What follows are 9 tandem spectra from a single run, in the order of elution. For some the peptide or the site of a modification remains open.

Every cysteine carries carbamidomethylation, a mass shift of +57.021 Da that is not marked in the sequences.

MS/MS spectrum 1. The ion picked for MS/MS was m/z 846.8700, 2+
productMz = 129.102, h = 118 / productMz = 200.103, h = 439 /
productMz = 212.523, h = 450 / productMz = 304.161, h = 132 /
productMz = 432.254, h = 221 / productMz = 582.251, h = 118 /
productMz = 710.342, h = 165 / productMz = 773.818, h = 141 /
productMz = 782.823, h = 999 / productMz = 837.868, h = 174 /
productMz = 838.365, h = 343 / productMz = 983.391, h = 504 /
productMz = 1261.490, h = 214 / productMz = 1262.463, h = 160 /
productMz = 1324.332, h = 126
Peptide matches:
- AQIEETSSDYDREK plus a sodium ion in place of a proton (+21.982 Da), site not determined (confidence 40%)
- other (confidence 60%)
Neutral mass: 1691.725 Da
Fragment matches:
- b9, 983.391
- b2, 200.103
- parent-NH3^2, 838.365
- y3, 432.254
- b11, 1261.490
- parent-H2O^2, 837.868
- y5, 710.342
- b13^2, 773.818
- y1-H2O, 129.102

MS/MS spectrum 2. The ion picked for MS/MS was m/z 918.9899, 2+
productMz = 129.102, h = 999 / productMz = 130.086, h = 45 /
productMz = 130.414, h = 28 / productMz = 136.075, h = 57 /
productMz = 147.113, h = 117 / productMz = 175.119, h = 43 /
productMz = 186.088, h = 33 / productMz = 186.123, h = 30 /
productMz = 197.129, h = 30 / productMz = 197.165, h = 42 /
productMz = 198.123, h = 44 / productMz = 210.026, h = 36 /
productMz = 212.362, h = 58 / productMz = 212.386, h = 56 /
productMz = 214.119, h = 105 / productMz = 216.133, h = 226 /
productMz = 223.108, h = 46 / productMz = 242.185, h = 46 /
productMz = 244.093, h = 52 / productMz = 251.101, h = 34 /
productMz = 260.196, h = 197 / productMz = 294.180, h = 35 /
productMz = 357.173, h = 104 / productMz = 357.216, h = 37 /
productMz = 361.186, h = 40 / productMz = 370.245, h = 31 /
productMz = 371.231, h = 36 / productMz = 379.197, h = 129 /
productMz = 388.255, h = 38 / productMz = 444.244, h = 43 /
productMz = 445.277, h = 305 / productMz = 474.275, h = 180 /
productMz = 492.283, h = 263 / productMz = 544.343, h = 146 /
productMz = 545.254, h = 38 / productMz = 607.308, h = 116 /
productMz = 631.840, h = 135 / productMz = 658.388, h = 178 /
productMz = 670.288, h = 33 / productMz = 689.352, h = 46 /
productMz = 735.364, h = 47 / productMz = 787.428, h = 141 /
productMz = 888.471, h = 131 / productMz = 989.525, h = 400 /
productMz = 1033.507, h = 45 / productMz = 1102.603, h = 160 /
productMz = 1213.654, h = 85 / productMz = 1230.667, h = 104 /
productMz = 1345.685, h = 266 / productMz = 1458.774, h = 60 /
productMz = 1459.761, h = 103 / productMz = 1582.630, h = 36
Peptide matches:
- YSKLDQINTDNVGQLK picked at isotope +1 (confidence 70%)
- YSKLDQINTKN[Deamidated]VGSLR (confidence 10%)
- YSKLDQIN[Deamidated]TKNVGSLR (confidence 5%)
- other (confidence 15%)
Neutral mass: 1835.965 Da (M+1 peak)
Fragment matches (best match):
- y1-H2O, 129.102
- y4, 445.277
- b4, 492.283
- y2, 260.196
- b4-H2O, 474.275
- y6, 658.388
- y5, 544.343
- b3, 379.197
- y1, 147.113
- b5, 607.308
- immonium Y, 136.075
- b6, 735.364
- a2, 223.108
- y2-H2O, 242.185
- y1-NH3, 130.086
- SKLD internal, 444.244
- b3-H2O, 361.186
- y3, 388.255
- y3-NH3, 371.231
- b2, 251.101
- y3-H2O, 370.245

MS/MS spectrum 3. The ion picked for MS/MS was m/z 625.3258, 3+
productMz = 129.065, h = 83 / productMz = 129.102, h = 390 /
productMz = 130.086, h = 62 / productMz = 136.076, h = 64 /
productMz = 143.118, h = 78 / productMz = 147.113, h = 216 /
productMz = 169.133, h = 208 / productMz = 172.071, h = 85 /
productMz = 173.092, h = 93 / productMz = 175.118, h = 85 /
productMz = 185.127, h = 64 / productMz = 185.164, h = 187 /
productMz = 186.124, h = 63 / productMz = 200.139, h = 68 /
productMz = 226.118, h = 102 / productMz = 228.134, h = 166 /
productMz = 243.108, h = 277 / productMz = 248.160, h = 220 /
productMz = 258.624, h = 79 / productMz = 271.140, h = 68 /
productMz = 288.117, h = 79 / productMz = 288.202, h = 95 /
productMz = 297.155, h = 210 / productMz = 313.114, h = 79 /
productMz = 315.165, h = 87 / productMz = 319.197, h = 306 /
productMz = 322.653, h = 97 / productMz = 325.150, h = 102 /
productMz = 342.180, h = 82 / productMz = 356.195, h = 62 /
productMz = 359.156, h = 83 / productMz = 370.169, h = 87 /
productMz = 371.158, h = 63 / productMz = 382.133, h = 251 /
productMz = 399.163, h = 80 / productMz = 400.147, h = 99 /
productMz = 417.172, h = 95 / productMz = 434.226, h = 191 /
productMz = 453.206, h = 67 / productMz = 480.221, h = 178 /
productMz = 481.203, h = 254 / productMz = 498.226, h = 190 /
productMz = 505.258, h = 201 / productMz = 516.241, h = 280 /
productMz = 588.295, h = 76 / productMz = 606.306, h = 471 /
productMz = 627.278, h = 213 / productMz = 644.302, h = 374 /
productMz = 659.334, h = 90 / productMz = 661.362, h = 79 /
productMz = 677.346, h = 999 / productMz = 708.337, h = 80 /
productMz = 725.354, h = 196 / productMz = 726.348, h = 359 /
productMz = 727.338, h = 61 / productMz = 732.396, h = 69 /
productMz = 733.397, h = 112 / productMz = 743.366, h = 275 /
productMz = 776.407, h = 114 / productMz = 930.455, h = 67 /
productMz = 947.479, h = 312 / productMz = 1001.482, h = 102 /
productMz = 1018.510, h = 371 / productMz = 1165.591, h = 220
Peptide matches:
- QSNSVQVIAGNVATADATK (confidence 99%)
Calculated monoisotopic mass: 1872.9541 Da | From protein: Inosine-5'-monophosphate dehydrogenase (guaB, A0A1I7NJT1) | Neutral mass: 1872.956 Da | Specificity: one end was not made by the enzyme
Fragment matches:
- y7, 677.346
- y6, 606.306
- y1-H2O, 129.102
- b6, 644.302
- y11, 1018.510
- b7-NH3, 726.348
- y10, 947.479
- y3, 319.197
- b5, 516.241
- AGN internal, 243.108
- b7, 743.366
- y2, 248.160
- y1, 147.113
- b6-NH3, 627.278
- SVQ-H2O internal, 297.155
- y5, 505.258
- b7-H2O, 725.354
- y4, 434.226
- b5-H2O, 498.226
- VQ internal, 228.134
- y8, 776.407
- y11-NH3, 1001.482
- b4-NH3, 400.147
- b4, 417.172
- AT internal, 173.092
- y7-H2O, 659.334
- SVQ internal, 315.165
- GN internal, 172.071
- ATAD internal, 359.156
- AG internal, 129.065
- b4-H2O, 399.163
- b3-NH3, 313.114
- TAD internal, 288.117
- y6-H2O, 588.295
- GNV internal, 271.140
- VQ-CO internal, 200.139
- y10-NH3, 930.455
- IA internal, 185.127
- y1-NH3, 130.086
- IAGN internal, 356.195

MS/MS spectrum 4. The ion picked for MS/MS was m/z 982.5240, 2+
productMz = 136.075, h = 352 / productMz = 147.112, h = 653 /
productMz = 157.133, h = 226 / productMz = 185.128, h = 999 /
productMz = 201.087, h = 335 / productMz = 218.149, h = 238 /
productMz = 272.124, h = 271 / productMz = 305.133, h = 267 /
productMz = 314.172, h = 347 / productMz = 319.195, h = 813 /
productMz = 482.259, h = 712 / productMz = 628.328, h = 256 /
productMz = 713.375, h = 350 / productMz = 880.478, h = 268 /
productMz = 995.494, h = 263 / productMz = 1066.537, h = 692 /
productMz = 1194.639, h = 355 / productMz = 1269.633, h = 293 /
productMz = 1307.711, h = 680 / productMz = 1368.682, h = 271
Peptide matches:
- LAEADGVLKADGEVIYTAK picked at isotope +1 (confidence 99%)
Calculated monoisotopic mass: 1962.0310 Da | From protein: 3-hydroxyacyl-[acyl-carrier-protein] dehydratase FabA (SAMN04488557_3438, A0A1I7NTJ6) | Neutral mass: 1963.033 Da (M+1 peak)
Fragment matches:
- b2, 185.128
- y3, 319.195
- y4, 482.259
- y10, 1066.537
- y12, 1307.711
- y1, 147.112
- y11, 1194.639
- immonium Y, 136.075
- b3, 314.172
- AE internal, 201.087
- b13, 1269.633
- AEA internal, 272.124
- b14, 1368.682
- y8, 880.478
- y9, 995.494
- y2, 218.149
- a2, 157.133

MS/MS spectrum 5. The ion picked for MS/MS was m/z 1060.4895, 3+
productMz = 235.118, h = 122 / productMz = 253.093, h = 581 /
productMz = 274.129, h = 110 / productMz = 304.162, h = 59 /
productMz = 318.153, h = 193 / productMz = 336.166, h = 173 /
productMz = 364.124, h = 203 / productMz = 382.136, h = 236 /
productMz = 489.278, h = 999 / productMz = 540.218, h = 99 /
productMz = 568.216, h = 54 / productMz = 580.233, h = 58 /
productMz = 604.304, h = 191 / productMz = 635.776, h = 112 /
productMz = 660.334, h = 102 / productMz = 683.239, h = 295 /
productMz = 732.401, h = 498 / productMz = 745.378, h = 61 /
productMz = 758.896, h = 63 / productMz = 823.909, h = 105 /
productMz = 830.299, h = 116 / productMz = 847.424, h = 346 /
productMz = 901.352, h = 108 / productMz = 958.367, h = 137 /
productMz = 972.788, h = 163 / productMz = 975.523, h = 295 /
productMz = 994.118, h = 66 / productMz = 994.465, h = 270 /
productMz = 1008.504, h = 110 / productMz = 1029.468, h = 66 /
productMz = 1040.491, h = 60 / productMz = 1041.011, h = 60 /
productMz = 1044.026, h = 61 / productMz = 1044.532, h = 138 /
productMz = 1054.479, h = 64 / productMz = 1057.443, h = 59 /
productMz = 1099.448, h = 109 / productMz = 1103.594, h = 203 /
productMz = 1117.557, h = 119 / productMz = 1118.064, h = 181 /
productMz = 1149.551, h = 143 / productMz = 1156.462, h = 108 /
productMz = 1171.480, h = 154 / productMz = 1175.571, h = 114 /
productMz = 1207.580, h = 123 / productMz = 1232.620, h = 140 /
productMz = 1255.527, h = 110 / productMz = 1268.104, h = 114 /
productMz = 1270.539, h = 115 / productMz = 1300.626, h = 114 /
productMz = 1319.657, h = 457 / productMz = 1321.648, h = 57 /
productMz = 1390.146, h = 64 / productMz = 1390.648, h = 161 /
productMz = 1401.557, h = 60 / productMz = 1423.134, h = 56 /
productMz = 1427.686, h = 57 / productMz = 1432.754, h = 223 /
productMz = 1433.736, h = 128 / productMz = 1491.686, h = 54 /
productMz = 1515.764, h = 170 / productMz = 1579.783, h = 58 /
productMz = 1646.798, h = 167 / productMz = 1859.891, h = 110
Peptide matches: unassigned
Neutral mass: 3178.447 Da

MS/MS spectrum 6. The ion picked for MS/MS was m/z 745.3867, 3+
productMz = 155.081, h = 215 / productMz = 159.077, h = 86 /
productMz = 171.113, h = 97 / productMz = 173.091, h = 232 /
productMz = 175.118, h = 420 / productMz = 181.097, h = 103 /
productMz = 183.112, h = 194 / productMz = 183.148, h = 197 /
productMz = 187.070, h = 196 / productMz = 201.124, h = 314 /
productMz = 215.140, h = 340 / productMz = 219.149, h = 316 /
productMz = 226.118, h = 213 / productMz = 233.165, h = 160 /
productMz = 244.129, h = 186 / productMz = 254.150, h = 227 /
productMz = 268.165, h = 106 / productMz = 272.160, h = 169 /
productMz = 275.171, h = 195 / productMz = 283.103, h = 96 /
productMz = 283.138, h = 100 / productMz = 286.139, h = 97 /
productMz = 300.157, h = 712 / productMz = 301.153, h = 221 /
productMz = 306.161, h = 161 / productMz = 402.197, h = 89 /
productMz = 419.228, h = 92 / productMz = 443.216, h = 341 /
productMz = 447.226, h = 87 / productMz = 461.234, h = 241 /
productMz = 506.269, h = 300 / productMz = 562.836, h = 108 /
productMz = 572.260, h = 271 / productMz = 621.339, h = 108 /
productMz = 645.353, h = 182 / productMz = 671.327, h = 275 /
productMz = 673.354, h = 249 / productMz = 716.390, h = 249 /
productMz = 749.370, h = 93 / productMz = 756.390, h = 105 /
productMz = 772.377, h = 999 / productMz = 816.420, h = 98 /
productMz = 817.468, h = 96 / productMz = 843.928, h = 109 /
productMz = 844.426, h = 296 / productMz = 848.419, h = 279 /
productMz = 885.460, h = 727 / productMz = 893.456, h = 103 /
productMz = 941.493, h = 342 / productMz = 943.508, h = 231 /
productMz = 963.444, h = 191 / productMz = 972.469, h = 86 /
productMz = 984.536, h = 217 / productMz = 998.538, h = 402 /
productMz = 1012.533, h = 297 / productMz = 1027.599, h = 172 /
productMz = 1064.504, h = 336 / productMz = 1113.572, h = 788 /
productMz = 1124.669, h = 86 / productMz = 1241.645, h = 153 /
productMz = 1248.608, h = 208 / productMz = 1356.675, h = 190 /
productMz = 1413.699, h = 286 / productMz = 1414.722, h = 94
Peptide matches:
- ADIFVTATGNKDIITVDH[Oxidation]MR picked at isotope +1 (confidence 20%)
- ADIFVTATGNKDIITVDHM[Oxidation]R picked at isotope +1 (confidence 15%)
- other (confidence 65%)
Neutral mass: 2233.138 Da (M+1 peak)
Fragment matches (best match):
- y16-NH3^2, 885.460
- b3, 300.157
- y1, 175.118
- y15^2, 844.426
- b2, 187.070
- a3, 272.160
- y2, 306.161
- y12, 1414.722
- y13-H2O^2, 749.370
- a4, 419.228
- b4, 447.226
- a2, 159.077
- b10-H2O, 972.469

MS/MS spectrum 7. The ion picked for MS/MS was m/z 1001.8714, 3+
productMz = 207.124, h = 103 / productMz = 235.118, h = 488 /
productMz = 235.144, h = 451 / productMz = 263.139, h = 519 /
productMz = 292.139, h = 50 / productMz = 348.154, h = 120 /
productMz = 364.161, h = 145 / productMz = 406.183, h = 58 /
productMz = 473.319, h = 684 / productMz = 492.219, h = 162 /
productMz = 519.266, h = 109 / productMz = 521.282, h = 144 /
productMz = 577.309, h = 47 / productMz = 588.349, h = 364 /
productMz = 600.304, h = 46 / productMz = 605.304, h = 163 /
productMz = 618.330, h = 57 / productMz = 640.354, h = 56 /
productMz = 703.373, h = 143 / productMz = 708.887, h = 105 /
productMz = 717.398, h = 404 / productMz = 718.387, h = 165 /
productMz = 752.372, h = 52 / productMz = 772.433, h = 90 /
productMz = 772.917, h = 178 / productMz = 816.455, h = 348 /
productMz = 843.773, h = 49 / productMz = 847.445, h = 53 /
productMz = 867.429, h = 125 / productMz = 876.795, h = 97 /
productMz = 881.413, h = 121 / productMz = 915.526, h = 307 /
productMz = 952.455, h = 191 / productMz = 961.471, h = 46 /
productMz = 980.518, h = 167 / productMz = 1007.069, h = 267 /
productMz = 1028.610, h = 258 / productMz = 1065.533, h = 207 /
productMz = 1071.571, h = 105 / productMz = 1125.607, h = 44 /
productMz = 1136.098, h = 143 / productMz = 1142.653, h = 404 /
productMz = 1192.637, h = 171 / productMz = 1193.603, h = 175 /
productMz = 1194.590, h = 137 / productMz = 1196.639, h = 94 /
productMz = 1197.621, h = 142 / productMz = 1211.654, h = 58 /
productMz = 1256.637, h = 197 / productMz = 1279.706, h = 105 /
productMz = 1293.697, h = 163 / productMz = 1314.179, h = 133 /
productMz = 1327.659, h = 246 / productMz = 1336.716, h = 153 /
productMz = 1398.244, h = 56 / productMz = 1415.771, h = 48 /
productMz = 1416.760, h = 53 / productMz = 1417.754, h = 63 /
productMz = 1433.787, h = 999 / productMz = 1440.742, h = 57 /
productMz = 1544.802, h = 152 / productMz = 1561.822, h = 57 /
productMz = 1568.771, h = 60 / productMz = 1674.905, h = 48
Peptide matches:
- VYLPHPQIFEAM[Oxidation]QPGHLLVLDDGKLR picked at isotope +1 (confidence 45%)
- VYLPHPQIFEAMQP[Oxidation]GHLLVLDDGKLR picked at isotope +1 (confidence 30%)
- other (confidence 25%)
Neutral mass: 3002.592 Da (M+1 peak)
Fragment matches (best match):
- y4, 473.319
- b2, 263.139
- a2, 235.144
- y5, 588.349
- y7, 816.455
- y8, 915.526
- y9, 1028.610
- b22-H2O^2, 1256.637
- y6, 703.373
- y23^2, 1314.179
- FEA internal, 348.154
- y14-NH3^2, 772.433
- PGH internal, 292.139

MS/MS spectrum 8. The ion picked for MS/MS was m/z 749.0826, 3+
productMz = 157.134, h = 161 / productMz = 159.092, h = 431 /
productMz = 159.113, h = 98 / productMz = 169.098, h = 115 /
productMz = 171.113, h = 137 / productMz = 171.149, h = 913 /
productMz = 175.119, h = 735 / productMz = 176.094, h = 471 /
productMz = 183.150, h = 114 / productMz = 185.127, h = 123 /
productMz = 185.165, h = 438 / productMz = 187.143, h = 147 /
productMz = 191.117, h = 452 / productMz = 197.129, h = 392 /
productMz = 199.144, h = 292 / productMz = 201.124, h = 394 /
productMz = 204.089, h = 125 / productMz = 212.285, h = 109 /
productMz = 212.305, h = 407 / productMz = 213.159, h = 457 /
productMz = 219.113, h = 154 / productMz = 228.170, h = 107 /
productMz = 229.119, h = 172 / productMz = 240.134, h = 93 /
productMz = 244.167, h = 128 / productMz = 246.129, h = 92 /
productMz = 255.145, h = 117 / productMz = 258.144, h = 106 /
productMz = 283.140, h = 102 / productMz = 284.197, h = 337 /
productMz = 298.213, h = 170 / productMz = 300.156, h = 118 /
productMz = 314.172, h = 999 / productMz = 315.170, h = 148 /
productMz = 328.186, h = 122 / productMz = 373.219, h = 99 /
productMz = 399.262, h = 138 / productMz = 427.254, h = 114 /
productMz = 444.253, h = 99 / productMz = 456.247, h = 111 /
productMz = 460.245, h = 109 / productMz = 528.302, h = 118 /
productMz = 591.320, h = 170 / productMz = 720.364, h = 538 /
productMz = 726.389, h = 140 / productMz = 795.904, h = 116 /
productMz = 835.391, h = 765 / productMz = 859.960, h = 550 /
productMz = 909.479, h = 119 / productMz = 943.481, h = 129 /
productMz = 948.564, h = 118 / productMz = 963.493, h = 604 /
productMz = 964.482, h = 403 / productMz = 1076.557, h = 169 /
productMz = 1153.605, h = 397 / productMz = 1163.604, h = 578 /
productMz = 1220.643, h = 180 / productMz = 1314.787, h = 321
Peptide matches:
- VVEIVKGELQ[Deamidated]AIKDEFATPR picked at isotope +2 (confidence 80%)
- VVEIVKGELQAIKDEFATPR picked at isotope +3 (confidence 10%)
From protein: DNA gyrase subunit A (gyrA, N0BD35) | Neutral mass: 2244.226 Da (M+2 peak)
Fragment matches (best match):
- LQ[Deamidated]A internal, 314.172
- a2, 171.149
- y7, 835.391
- y1, 175.119
- y8, 963.493
- y6, 720.364
- b2, 199.144
- y5, 591.320
- y9, 1076.557
- b3, 328.186
- GEL internal, 300.156
- y2-NH3, 255.145
- LQ[Deamidated]AI internal, 427.254
- y3, 373.219
- y4, 444.253

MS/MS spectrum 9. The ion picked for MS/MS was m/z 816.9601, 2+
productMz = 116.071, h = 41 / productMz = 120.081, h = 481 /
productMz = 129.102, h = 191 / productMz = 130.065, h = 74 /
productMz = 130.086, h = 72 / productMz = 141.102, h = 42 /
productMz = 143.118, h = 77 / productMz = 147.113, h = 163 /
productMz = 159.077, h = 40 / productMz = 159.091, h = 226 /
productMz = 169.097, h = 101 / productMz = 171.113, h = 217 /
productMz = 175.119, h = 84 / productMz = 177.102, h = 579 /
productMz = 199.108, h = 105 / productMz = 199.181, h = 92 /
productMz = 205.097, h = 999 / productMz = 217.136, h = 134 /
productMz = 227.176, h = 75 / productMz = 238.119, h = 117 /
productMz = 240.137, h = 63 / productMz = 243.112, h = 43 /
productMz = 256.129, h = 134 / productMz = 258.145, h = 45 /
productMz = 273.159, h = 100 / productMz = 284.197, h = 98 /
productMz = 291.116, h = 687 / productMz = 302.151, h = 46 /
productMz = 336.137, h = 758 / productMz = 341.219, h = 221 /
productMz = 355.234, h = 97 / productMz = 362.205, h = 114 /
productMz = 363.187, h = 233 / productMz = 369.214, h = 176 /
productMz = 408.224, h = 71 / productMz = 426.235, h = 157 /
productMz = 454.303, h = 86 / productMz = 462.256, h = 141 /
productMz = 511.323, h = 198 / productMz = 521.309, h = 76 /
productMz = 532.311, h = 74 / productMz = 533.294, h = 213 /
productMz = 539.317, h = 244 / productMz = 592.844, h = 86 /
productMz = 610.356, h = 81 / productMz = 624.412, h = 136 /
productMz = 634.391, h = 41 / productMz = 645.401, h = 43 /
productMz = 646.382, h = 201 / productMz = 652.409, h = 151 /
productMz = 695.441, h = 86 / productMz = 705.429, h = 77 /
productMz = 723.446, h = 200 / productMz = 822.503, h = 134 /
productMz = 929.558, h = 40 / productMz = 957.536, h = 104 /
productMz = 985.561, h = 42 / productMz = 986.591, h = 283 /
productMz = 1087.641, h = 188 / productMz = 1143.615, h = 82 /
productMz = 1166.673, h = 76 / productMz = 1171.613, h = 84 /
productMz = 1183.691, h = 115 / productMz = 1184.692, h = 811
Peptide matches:
- GFMLPTGLGILAVSQ[Deamidated]K (confidence 98%)
Calculated monoisotopic mass: 1631.8957 Da | Neutral mass: 1631.906 Da
Fragment matches:
- b2, 205.097
- y12, 1184.692
- b3, 336.137
- a2, 177.102
- immonium F, 120.081
- y10, 986.591
- PTGLGI internal, 539.317
- y3, 363.187
- GLGI internal, 341.219
- GL internal, 171.113
- y5, 533.294
- y6, 646.382
- y1-H2O, 129.102
- y11, 1087.641
- LPTG internal, 369.214
- y1, 147.113
- PTGLG internal, 426.235
- y4, 462.256
- PTG internal, 256.129
- PTG-H2O internal, 238.119
- PT internal, 199.108
- LGI internal, 284.197
- GILA internal, 355.234
- IL-CO internal, 199.181
- y12^2, 592.844
- GL-CO internal, 143.118
- y12-H2O, 1166.673
- IL internal, 227.176
- y1-NH3, 130.086
- y2-H2O, 258.145
- y9, 929.558
- TG internal, 159.077

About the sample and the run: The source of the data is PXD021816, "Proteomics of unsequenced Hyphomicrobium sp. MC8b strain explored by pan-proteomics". The material is from Hyphomicrobium sp. MC8b. Sample details: strain: MC8b; material: cells; medium: mineral minimal medium; time: exponential phase; genome: PRJEB40967. The proteins were cleaved with trypsin. Note that the instrument was Q Exactive HF.